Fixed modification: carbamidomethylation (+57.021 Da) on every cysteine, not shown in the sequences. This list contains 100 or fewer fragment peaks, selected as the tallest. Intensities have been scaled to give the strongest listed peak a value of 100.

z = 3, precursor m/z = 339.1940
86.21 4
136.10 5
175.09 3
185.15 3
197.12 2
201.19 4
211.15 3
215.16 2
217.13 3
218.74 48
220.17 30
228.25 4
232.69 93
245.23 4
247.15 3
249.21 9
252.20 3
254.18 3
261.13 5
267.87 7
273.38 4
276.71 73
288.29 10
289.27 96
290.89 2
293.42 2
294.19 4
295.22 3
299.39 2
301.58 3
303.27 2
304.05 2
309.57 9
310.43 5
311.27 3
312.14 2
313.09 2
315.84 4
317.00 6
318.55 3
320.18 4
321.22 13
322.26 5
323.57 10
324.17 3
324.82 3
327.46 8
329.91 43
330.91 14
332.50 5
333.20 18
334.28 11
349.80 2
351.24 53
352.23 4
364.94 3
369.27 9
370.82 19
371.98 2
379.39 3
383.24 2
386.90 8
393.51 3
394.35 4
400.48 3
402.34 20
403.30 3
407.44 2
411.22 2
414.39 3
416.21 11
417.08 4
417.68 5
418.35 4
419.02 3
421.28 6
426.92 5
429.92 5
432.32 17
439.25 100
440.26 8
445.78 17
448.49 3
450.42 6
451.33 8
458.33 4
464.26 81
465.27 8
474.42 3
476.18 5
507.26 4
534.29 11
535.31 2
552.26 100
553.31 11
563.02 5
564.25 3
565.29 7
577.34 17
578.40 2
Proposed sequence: HNVILYTR
Est. probability: 99%
Chemical formula: C46H74N14O12; Intensity explained: 58%; Bond coverage: 6 of 7; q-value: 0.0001; Measured neutral mass: 1014.560 Da; Stretches of unproven order: H1-N2
Marked peaks:
ion	m/z
y1 +R	175.09
y3 +YT	439.25
y3++	220.17
y4 +L	552.26
y4++	276.71
b2 +HN	252.20
b3 +V	351.24
b4 +I	464.26
b4++	232.69
b5 +L	577.34
b5++	289.27
b6++ +Y	370.82
y4-H2O	534.29
immonium Y	136.10
b3 isotope	352.23
y3 isotope	440.26
b4 isotope	465.27
y4 isotope	553.31
b5 isotope	578.40

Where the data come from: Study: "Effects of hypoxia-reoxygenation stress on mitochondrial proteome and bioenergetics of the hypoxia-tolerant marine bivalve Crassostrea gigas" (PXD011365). The origin of the sample is Magallana gigas. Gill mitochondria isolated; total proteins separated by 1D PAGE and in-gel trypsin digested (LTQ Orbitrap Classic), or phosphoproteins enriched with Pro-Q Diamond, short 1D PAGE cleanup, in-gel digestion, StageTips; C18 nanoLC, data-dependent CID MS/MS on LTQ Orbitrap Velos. Sample conditions: material: gill mitochondria; extract: phosphoprotein-enriched mitochondrial proteins. The digesting enzyme was trypsin. Low-resolution MS/MS; allow 0.5 m/z on fragment masses.